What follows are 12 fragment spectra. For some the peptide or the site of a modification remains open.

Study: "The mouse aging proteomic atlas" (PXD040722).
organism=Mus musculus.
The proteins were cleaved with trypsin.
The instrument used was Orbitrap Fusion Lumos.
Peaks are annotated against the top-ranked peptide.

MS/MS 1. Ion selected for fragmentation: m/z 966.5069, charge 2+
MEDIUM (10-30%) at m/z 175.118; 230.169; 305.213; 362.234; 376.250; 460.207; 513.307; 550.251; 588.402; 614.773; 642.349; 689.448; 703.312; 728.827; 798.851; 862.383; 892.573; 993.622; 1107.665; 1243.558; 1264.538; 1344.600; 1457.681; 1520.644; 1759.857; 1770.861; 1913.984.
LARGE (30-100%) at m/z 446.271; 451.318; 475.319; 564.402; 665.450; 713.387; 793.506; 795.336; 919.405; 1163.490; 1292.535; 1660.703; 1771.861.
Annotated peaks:
* 175.118 = y1
* 305.213 = tag ion
* 362.234 = b1
* 446.271 = y4
* 475.319 = b2
* 588.402 = b3
* 689.448 = b4
* 1243.558 = y10
* 1344.600 = y11
* 1457.681 = y12
Assignment: [+304.2071]-GLLTYTSW[+15.9949]EDALSR (outside chance, 35%)

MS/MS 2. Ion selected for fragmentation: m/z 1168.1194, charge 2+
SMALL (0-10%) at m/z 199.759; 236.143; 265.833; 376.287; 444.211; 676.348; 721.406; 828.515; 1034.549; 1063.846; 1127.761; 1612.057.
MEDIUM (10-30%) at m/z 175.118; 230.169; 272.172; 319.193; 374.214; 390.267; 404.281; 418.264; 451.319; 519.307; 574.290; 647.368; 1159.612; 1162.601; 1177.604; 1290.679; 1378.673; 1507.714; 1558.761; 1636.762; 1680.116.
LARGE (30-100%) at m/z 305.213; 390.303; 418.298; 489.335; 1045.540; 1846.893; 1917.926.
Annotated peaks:
* 175.118 = y1
* 305.213 = tag ion
* 374.214 = y3
* 390.303 = a1
* 418.298 = b1
* 489.335 = b2
* 574.290 = y5
* 828.515 = b5
* 1045.540 = y9
* 1159.612 = precursor-NH3++
* 1177.604 = b8
* 1290.679 = b9
* 1378.673 = y12
* 1507.714 = y13
* 1636.762 = y14
* 1846.893 = y16
* 1917.926 = y17
Assignment: [+304.2071]-IAPLEEGM[+31.9898]LPFNLAEAQR (probable, 90%)
Bonds covered: 10 of 17; From protein: Electrogenic aspartate/glutamate antiporter SLC25A13, mitochondrial (Slc25a13, Q9QXX4); Order not shown by the fragments: P3-L4, G7-M8, P10-L13, A14-E15, A16-Q17

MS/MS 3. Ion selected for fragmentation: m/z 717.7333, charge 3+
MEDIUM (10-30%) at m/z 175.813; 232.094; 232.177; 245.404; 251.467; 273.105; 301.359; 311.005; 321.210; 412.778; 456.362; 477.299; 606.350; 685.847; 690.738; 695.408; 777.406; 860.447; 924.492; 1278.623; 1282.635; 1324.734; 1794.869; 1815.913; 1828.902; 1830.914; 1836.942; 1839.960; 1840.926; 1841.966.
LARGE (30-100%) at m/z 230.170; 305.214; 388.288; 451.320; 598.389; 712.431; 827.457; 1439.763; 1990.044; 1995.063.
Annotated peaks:
* 305.214 = tag ion
* 412.778 = b2++
* 451.320 = y1
* 477.299 = b3++
* 598.389 = y2
* 695.408 = y3-NH3
* 712.431 = y3
* 777.406 = b8++
* 827.457 = y4
* 1324.734 = b6
* 1439.763 = b7
Assignment: [+304.2071]-K[+304.2071]SEQENN[+0.9840]NFK[+304.2071] (secure, 98%)
Bonds covered: 6 of 9; From protein: Microtubule-associated protein (Map4, A0A0G2JFH2); Order not shown by the fragments: K1-S2, Q4-N6

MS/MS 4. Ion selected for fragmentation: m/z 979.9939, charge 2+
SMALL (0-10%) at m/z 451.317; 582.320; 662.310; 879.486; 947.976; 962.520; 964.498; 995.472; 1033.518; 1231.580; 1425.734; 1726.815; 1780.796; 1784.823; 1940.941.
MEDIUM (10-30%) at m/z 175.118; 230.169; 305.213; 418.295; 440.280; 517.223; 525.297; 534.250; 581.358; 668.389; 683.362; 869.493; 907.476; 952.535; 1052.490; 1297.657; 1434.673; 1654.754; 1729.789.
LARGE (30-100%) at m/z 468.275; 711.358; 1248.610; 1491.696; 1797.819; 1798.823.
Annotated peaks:
* 175.118 = y1
* 305.213 = tag ion
* 440.280 = a1
* 468.275 = b1
* 517.223 = y4-NH3
* 525.297 = b2
* 534.250 = y4
* 582.320 = b3
* 662.310 = y5
* 683.362 = a4
* 711.358 = b4
* 879.486 = a6
* 907.476 = b6
* 964.498 = b7
* 995.472 = y8
* 1033.518 = b8-H2O
* 1052.490 = y9
* 1231.580 = y11-NH3
* 1248.610 = y11
* 1297.657 = b10
* 1425.734 = b11
* 1434.673 = y13
* 1491.696 = y14
* 1654.754 = b13-NH3
Assignment: [+304.2071]-YGGEPVGSFVQPC[+45.9877]LR (probable, 90%)
From protein: Glycogen debranching enzyme (Agl, F8VPN4)

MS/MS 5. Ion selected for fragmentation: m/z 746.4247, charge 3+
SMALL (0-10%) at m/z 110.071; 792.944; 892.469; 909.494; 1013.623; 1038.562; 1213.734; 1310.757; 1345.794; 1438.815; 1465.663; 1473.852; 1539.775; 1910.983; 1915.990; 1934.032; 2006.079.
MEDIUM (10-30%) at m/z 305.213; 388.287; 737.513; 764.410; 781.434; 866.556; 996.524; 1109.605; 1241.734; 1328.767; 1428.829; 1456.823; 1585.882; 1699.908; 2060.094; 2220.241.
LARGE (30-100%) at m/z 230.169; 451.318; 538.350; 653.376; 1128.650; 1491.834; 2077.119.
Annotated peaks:
* 305.213 = tag ion
* 451.318 = y1
* 538.350 = y2
* 653.376 = y3
* 737.513 = b1
* 764.410 = y4-NH3
* 781.434 = y4
* 792.944 = b8++
* 866.556 = b2
* 892.469 = y5-NH3
* 909.494 = y5
* 996.524 = y6
* 1013.623 = b3
* 1109.605 = y7
* 1128.650 = b4
* 1213.734 = a5
* 1241.734 = b5
* 1310.757 = b6-H2O
* 1328.767 = b6
* 1428.829 = a7
* 1438.815 = b7-H2O
* 1456.823 = b7
* 1699.908 = b9
Assignment: [+304.2071]-K[+304.2071]EFDISQQN[+0.9840]SK[+304.2071] (secure, 99%)
Bonds covered: 10 of 10; From protein: Myosin-6 (Myh6, Q02566); Order not shown by the fragments: none

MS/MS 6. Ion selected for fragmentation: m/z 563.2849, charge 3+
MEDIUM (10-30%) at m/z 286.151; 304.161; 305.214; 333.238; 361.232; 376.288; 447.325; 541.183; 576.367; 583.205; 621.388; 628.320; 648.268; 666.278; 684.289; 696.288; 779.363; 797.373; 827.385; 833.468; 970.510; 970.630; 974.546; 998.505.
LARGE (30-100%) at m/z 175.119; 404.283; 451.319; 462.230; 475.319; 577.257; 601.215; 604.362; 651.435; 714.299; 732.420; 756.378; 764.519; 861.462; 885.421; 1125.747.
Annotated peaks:
* 175.119 = y1
* 286.151 = y2-H2O
* 304.161 = y2
* 305.214 = tag ion
* 376.288 = a1
* 404.283 = b1
* 447.325 = a2
* 462.230 = y4
* 475.319 = b2
* 576.367 = a3
* 583.205 = y5-H2O
* 601.215 = y5
* 604.362 = b3
* 696.288 = y6-H2O
* 714.299 = y6
* 732.420 = b4
* 827.385 = y7
* 833.468 = a5
* 861.462 = b5
* 974.546 = b6
Assignment: [+304.2071]-VAEQELLDASER and an aluminium ion in place of three protons (+23.958 Da), position not fixed by the fragments (probable, 90%)
From protein: Myosin-4 (Myh4, Q5SX39)

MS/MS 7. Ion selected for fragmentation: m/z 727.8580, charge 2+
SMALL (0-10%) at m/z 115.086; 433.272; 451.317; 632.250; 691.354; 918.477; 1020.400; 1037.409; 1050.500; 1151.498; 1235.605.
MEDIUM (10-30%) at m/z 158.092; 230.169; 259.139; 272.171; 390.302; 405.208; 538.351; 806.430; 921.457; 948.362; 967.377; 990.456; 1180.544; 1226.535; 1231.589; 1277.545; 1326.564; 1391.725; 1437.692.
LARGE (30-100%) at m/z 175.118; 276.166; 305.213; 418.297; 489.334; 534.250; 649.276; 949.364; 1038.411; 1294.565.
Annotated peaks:
* 158.092 = y1-NH3
* 175.118 = y1
* 259.139 = y2-NH3
* 276.166 = y2
* 305.213 = tag ion
* 390.302 = a1
* 405.208 = y3
* 418.297 = b1
* 489.334 = b2
* 534.250 = y4
* 632.250 = y5-NH3
* 649.276 = y5
* 806.430 = b4
* 921.457 = b5
* 948.362 = y7-H2O
* 1037.409 = y8
* 1050.500 = b6
Assignment: [+304.2071]-IAW[+15.9949]DDEETR (favoured, 75%)

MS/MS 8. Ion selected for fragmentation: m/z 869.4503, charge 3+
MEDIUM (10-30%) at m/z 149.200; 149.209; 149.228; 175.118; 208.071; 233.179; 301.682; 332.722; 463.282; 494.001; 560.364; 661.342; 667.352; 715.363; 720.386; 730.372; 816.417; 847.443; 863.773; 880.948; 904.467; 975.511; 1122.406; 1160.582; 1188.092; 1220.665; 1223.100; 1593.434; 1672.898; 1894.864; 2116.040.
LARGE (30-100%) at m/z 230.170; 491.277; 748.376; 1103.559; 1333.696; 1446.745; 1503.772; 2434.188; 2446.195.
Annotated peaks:
* 175.118 = y1
* 332.722 = y3++
* 463.282 = a2
* 491.277 = b2
* 661.342 = b4
* 667.352 = y10++
* 715.363 = y11-NH3++
* 720.386 = a5
* 730.372 = b5-H2O
* 748.376 = b5
* 816.417 = y13++
* 847.443 = b6
* 863.773 = precursor-NH3+++
* 904.467 = b7
* 975.511 = b8
* 1103.559 = b9
* 1160.582 = b10
* 1333.696 = y10
* 1446.745 = y11
* 1503.772 = y12
* 2116.040 = y19
Assignment: [+304.2071]-GEP[+15.9949]GSVGAQGP[+15.9949]P[+15.9949]GPSGEEGK[+304.2071]R (favoured, 70%)

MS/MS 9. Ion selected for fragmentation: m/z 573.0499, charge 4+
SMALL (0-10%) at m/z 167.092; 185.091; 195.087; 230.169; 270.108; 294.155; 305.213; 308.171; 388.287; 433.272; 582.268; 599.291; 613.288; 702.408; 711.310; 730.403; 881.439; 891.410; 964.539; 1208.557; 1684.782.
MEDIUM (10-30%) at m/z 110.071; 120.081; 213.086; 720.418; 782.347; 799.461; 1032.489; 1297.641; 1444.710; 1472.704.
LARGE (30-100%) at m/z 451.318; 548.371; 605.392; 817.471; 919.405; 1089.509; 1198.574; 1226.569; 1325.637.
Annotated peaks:
* 110.071 = H immonium
* 120.081 = F immonium
* 167.092 = internal GH-CO
* 185.091 = internal PD-CO
* 195.087 = internal GH
* 213.086 = internal PD
* 270.108 = internal PDG
* 294.155 = internal GHV
* 305.213 = tag ion
* 308.171 = internal HLG
* 433.272 = b1
* 451.318 = y1
* 548.371 = y2
* 582.268 = b2
* 605.392 = y3
* 702.408 = y4-H2O
* 711.310 = b3
* 720.418 = y4
* 782.347 = b4
* 799.461 = y5-H2O
* 817.471 = y5
* 891.410 = a5
* 919.405 = b5
* 964.539 = y6
* 1032.489 = b6
* 1089.509 = b7
* 1198.574 = a8
* 1208.557 = b8-H2O
* 1226.569 = b8
* 1297.641 = a9
* 1325.637 = b9
* 1444.710 = a10
* 1472.704 = b10
* 1684.782 = b12
Assignment: [+304.2071]-QC[+45.9877]EAHLGHVFPDGPK[+304.2071] (probable, 90%)
From protein: Methionine-R-sulfoxide reductase B2, mitochondrial (Msrb2, Q78J03)

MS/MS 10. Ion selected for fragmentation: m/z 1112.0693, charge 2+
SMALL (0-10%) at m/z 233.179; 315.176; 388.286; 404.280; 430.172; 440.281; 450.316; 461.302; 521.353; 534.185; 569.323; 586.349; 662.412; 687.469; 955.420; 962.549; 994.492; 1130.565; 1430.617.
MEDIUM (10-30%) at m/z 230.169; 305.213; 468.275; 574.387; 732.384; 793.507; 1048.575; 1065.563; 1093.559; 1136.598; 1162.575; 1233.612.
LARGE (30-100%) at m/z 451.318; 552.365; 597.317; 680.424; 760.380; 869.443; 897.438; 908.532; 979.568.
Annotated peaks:
* 305.213 = tag ion
* 430.172 = internal EYH
* 440.281 = a1
* 451.318 = y1
* 468.275 = b1
* 534.185 = internal PVC[+47.9847]AD
* 552.365 = y2
* 569.323 = a2
* 597.317 = b2
* 662.412 = y3-H2O
* 680.424 = y3
* 760.380 = b3
* 793.507 = y4
* 869.443 = a4
* 897.438 = b4
* 908.532 = y5
* 962.549 = y6-NH3
* 979.568 = y6
* 994.492 = b5
* 1065.563 = a6
* 1093.559 = b6
* 1130.565 = y7
* 1430.617 = b9
Assignment: [+304.2071]-YEYHPVC[+47.9847]ADLQTK[+304.2071] (uncertain, 40%)

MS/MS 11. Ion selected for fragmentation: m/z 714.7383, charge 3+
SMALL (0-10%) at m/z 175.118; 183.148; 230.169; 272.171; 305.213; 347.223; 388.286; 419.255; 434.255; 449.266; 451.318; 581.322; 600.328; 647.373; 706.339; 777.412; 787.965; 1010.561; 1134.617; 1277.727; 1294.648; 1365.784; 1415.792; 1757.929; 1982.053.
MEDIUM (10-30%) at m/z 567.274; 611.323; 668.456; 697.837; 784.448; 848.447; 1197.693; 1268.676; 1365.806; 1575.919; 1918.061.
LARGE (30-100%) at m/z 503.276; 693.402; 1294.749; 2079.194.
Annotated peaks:
* 175.118 = y1
* 272.171 = y2
* 305.213 = tag ion
* 503.276 = b2-CH4SO
* 567.274 = b2
* 600.328 = b3-CH4SO
* 611.323 = y5
* 693.402 = precursor-CH4SO+++
* 777.412 = b4
* 784.448 = b5-CH4SO
* 848.447 = b5
* 1197.693 = y8
* 1277.727 = y9-NH3
* 1294.749 = y9
* 1365.784 = y10
* 1575.919 = y12
Assignment: [+304.2071]-M[+15.9949]DPIAPPGK[+304.2071]PQNPR (secure, 99%)
Bonds covered: 7 of 13; From protein: Titin (Ttn, A2ASS6); Termini: one end was not made by the enzyme; Order not shown by the fragments: M1-D2, P3-I4, P7-K9, P10-N12

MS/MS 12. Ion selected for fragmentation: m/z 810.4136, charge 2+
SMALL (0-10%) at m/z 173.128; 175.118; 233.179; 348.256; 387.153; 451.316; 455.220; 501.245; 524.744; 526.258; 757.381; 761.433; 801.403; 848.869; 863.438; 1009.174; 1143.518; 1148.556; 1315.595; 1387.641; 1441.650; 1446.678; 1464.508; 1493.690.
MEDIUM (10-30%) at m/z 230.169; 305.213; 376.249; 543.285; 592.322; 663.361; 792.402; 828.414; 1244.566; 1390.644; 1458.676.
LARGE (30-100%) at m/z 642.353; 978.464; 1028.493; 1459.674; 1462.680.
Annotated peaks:
* 175.118 = y1
* 305.213 = tag ion
* 348.256 = a1
* 376.249 = b1
* 455.220 = y4-NH3
* 526.258 = y5-NH3
* 543.285 = y5
* 592.322 = b3
* 642.353 = y6
* 663.361 = b4
* 757.381 = y7
* 792.402 = b5
* 801.403 = precursor-H2O++
* 828.414 = y8
* 863.438 = b6
* 978.464 = b7
* 1028.493 = y10
* 1143.518 = y11
* 1244.566 = y12
Assignment: [+304.2071]-ATDAEADVASLN[-17.0265]R (favoured, 70%)